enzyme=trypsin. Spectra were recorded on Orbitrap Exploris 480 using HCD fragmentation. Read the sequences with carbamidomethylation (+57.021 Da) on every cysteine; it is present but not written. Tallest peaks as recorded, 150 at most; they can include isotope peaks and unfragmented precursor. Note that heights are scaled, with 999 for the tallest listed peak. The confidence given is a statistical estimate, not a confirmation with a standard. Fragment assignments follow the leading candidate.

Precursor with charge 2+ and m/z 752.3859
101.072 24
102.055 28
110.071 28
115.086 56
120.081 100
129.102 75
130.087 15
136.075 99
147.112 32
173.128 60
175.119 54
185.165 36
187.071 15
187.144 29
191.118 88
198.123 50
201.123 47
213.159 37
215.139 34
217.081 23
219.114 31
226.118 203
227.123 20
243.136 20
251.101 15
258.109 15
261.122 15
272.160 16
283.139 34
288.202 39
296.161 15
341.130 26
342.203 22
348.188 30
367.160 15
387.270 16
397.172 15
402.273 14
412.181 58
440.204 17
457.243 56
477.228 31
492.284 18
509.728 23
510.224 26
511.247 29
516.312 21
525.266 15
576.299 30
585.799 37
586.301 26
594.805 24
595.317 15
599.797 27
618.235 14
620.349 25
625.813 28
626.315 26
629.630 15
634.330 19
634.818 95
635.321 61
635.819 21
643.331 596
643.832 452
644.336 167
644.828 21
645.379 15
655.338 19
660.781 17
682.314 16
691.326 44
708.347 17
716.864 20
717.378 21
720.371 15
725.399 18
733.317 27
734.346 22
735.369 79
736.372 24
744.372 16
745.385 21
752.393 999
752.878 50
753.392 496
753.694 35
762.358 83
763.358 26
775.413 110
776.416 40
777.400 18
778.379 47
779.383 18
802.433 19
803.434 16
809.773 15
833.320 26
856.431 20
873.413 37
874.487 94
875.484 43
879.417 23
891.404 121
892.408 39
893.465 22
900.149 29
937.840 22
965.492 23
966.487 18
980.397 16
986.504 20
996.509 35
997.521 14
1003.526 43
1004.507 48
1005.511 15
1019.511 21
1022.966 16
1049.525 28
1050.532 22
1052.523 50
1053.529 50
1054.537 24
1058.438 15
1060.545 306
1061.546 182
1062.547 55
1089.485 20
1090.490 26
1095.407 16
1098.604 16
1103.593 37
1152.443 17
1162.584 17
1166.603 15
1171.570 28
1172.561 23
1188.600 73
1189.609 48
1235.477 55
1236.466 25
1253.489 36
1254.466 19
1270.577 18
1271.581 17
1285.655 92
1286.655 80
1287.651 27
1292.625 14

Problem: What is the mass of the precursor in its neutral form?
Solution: 1502.757 Da, i.e. (m/z − 1.00728) × 2.

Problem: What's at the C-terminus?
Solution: Arginine, written R.

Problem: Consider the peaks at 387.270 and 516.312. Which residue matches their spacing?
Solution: The peaks are 129.042 apart, matching glutamate (E) with residue mass 129.043.

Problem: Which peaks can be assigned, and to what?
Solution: y1 +R (175.119), y2 +I (288.202), y3 +V (387.270), y4 +E (516.312), y6 +MQ (775.413), y7 +V (874.487), y8 +E (1003.526), y9 +G (1060.545), y10 +Q (1188.600), y10^2 (594.805), y11 +P (1285.655), y11^2 (643.331), y12^2 +F (716.864), b2 +AF (219.114), y8-NH3 (986.504), y10-NH3 (1171.570), y10-H2O^2 (585.799), y11-H2O^2 (634.330), y11-NH3^2 (634.818), y12-NH3^2 (708.347), a2 (191.118), internal VI-CO (185.165), internal GE (187.071), internal PQ-CO (198.123), internal VI (213.159), internal PQ (226.118), internal QE (258.109), internal PQG (283.139), internal EVI (342.203), internal PQGE (412.181), internal PQGEV (511.247), immonium Q (101.072), immonium E (102.055), immonium F (120.081), internal PQ 13C (227.123), y10-H2O^2 13C (586.301), y11-NH3^2 13C (635.321), y11-NH3^2 13C2 (635.819), y11^2 13C (643.832), y11^2 13C2 (644.336), y6 13C (776.416), y7 13C (875.484), y9 13C (1061.546), y9 13C2 (1062.547), y10 13C (1189.609), y11 13C (1286.655), y11 13C2 (1287.651)

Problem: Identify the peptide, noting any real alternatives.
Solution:
#1 AFPQGEVMQEVIR, probability 0.99
Apparently also in the isolation window: YDTMHGQFDGTIEADVENSK, charge 3, m/z 753.00; its peaks: y1 (147.112), y3 (348.188), y4 (477.228), y5 (576.299), y6 (691.326), y7 (762.358), b7 (833.320), y8 (891.404), b8 (980.397), b10 (1152.443), b11 (1253.489)